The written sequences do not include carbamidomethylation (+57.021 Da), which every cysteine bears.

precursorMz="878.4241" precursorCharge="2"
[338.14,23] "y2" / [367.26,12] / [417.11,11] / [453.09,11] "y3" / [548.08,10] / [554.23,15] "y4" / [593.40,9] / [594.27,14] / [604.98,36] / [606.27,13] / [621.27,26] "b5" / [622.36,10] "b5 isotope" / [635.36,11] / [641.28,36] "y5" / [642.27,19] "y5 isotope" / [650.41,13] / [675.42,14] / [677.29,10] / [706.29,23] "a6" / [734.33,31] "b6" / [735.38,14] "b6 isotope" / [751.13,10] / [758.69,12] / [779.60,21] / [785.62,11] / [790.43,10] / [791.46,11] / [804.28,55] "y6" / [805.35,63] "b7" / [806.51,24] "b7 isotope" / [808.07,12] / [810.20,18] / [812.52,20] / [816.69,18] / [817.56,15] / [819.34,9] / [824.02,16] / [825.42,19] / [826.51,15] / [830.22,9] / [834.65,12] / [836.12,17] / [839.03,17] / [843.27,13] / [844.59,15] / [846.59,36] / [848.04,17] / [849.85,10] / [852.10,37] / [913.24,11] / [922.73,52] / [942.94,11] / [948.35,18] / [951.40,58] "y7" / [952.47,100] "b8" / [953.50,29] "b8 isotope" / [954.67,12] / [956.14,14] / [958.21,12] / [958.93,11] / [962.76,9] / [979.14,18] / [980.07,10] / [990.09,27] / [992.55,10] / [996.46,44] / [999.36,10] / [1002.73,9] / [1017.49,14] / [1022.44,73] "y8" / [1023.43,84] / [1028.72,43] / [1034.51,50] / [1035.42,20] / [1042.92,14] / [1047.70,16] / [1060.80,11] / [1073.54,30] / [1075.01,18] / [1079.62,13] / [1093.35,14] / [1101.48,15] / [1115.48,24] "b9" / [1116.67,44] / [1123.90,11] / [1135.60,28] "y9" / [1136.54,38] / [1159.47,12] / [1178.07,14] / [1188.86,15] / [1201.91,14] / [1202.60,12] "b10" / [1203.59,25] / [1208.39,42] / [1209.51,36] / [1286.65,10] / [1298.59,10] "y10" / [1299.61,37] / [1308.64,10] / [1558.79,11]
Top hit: VVCVYIAFYSTDYR [0.99]
Mods: only the fixed ones
Elemental formula: C82H118N18O23S
Monoisotopic mass: 1754.8338 Da
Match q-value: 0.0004
Precursor neutral mass: 1754.834 Da

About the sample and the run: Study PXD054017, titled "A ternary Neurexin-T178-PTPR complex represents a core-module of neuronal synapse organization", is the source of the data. Organisms in this study: Mus musculus and Rattus norvegicus. Sample conditions: material: brain membrane fraction; treatment: affinity purification with anti-NXPH3; method: Orbitrap Elite, CID top10. The proteins had been digested by trypsin. Fragmentation was carried out by CID. Fragments were measured at unit resolution, so match them within 0.5 m/z.